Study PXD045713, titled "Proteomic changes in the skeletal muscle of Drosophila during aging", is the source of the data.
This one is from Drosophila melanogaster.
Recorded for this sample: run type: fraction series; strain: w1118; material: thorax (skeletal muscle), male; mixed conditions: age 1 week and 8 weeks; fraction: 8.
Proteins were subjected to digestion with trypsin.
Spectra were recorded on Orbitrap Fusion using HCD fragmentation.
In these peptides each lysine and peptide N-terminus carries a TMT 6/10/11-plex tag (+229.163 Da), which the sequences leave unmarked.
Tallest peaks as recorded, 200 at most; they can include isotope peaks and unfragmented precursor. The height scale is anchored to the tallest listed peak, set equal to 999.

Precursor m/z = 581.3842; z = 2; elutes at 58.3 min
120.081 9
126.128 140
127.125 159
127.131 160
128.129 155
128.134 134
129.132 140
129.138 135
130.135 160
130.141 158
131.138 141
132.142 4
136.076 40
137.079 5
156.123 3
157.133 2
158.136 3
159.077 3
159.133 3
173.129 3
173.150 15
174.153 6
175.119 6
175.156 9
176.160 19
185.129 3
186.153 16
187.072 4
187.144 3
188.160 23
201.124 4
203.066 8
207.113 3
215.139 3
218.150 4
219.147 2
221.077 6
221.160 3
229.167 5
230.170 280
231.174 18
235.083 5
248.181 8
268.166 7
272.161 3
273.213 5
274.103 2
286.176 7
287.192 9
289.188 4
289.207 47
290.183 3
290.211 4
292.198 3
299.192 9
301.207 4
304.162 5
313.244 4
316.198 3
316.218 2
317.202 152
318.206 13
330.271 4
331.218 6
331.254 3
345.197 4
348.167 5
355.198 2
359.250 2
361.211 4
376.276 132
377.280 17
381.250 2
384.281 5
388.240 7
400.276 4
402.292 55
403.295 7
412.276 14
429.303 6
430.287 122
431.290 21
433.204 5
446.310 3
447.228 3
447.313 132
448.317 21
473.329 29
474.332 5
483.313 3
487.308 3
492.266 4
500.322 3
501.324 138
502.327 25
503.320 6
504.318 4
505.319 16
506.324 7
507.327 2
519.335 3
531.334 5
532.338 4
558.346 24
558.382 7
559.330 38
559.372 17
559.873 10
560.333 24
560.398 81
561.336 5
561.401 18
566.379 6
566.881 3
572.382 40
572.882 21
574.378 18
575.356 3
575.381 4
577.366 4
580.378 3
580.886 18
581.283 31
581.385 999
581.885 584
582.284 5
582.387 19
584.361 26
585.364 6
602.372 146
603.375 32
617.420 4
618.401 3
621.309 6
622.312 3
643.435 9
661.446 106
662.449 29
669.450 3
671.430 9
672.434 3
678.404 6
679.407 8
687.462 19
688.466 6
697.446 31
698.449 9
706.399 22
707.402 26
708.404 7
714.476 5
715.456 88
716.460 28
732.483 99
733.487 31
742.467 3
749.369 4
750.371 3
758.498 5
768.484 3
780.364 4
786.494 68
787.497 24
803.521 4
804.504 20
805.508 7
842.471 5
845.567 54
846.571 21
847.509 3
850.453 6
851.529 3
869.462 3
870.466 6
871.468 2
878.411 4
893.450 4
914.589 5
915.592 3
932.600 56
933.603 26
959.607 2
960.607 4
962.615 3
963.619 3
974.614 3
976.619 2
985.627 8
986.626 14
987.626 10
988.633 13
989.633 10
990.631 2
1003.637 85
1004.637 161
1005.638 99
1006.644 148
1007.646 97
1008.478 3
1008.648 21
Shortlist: {"SLATLAK": "confident, 99%"}
Formula: C47[13C]8H98N10[15N]2O14 | Calculated monoisotopic mass: 1160.7535 Da | Precursor mass error: +0.3 ppm | Share of listed intensity explained: 78% | Bond coverage: 6 of 6 | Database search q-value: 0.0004 | Protein's organism: Drosophila melanogaster
Matched peaks: [(376.28, "y1"), (447.31, "y2"), (560.40, "y3"), (661.45, "y4"), (732.48, "y5"), (845.57, "y6"), (317.20, "b1"), (430.29, "b2"), (501.32, "b3"), (602.37, "b4"), (715.46, "b5"), (786.49, "b6"), (359.25, "y1-NH3"), (429.30, "y2-H2O"), (643.44, "y4-H2O"), (714.48, "y5-H2O"), (412.28, "b2-H2O"), (483.31, "b3-H2O"), (584.36, "b4-H2O"), (697.45, "b5-H2O"), (768.48, "b6-H2O"), (289.21, "a1"), (402.29, "a2"), (473.33, "a3"), (574.38, "a4"), (687.46, "a5"), (758.50, "a6"), (572.38, "parent-H2O++"), (581.39, "parent++"), (157.13, "internal LA-CO"), (185.13, "internal LA"), (187.14, "internal TL-CO"), (215.14, "internal TL"), (268.17, "internal LAT-H2O"), (286.18, "internal LAT"), (230.17, "whole tag"), (126.13, "reporter ion"), (127.13, "reporter ion"), (127.13, "reporter ion"), (128.13, "reporter ion"), (128.13, "reporter ion"), (129.13, "reporter ion"), (129.14, "reporter ion"), (130.14, "reporter ion"), (130.14, "reporter ion"), (131.14, "reporter ion"), (132.14, "reporter ion isotope"), (231.17, "whole tag isotope"), (290.21, "a1 isotope"), (318.21, "b1 isotope"), (377.28, "y1 isotope"), (403.30, "a2 isotope"), (431.29, "b2 isotope"), (448.32, "y2 isotope"), (474.33, "a3 isotope"), (502.33, "b3 isotope"), (561.40, "y3 isotope"), (572.88, "parent-H2O++ isotope"), (575.38, "a4 isotope"), (581.89, "parent++ isotope"), (582.39, "parent++ 2nd isotope"), (585.36, "b4-H2O isotope"), (603.38, "b4 isotope"), (662.45, "y4 isotope"), (688.47, "a5 isotope"), (698.45, "b5-H2O isotope"), (716.46, "b5 isotope"), (733.49, "y5 isotope"), (787.50, "b6 isotope"), (846.57, "y6 isotope")]